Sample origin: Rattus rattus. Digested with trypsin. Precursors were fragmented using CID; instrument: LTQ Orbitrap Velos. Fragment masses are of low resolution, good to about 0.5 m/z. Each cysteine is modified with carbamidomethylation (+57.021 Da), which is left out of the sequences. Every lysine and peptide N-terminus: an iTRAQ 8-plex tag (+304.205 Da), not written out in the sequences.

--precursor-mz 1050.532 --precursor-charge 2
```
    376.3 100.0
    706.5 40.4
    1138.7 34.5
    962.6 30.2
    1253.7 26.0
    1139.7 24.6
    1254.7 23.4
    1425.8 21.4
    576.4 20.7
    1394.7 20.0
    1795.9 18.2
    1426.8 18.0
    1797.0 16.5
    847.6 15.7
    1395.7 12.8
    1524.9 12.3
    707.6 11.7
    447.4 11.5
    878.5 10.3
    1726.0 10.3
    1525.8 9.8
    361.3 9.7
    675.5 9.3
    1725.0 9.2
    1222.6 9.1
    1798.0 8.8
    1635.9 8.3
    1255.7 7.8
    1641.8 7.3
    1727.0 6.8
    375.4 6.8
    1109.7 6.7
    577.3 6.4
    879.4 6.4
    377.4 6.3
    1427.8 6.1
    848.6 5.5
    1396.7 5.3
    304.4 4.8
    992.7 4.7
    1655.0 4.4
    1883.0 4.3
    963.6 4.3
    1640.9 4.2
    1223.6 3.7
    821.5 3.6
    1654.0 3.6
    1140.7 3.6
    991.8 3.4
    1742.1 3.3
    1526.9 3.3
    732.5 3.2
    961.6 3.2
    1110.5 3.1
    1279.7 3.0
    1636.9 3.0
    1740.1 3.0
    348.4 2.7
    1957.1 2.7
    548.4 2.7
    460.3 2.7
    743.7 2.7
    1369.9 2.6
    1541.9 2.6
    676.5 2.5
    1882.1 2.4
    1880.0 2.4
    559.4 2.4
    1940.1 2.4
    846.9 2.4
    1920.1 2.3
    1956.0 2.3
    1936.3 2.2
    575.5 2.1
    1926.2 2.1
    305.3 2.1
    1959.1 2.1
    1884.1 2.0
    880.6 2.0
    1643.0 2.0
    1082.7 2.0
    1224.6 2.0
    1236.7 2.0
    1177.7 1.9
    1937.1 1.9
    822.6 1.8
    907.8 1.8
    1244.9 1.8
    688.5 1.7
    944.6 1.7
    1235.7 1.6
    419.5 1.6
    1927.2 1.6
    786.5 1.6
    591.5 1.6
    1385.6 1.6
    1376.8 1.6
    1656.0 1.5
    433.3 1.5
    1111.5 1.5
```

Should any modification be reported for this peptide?
Nope.

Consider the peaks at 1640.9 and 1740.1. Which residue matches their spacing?
Spacing 99.2 -> valine (V), residue mass 99.1.

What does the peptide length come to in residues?
Peptide length = 17 residues.

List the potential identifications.
#1 AAEVGDDFLGDFVVGER (prob. 99%)

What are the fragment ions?
y2 304.4, a1 348.4, y3 361.3, b1 376.3, b1 M+1 377.4, b2 447.4, y4 460.3, a3 548.4, b3 576.4, b3 M+1 577.3, b4 675.5, b4 M+1 676.5, y6-H2O 688.5, y6 706.5, y6 M+1 707.6, b5 732.5, y7 821.5, y7 M+1 822.6, b6 847.6, b6 M+1 848.6, y8 878.5, y8 M+1 879.4, b7-H2O 944.6, b7 962.6, b7 M+1 963.6, b8 1109.7, b8 M+1 1110.5, y10 1138.7, y10 M+1 1139.7, y11-H2O 1235.7, y11-NH3 1236.7, y11 1253.7, y11 M+1 1254.7, b10 1279.7, b11-H2O 1376.8, b11 1394.7, b11 M+1 1395.7, y13 1425.8, y13 M+1 1426.8, y14 1524.9, y14 M+1 1525.8, b12 1541.9, y15-H2O 1635.9, b13 1640.9, y15 1654.0, y15 M+1 1655.0, y16 1725.0, y16 M+1 1726.0, b14 1740.1

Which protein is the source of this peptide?
CAP-Gly domain-containing linker protein 2 (Clip2, O55156, Rattus norvegicus), residues 69 to 85.

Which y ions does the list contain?
y2, y3, y4, y6, y7, y8, y10, y11, y13, y14, y15 and y16.

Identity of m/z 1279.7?
The peak at m/z 1279.7 comes from b10, that is, the first 10 residues (AAEVGDDFLG), charge 1+.

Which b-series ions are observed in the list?
b1, b2, b3, b4, b5, b6, b7, b8, b10, b11, b12, b13 and b14.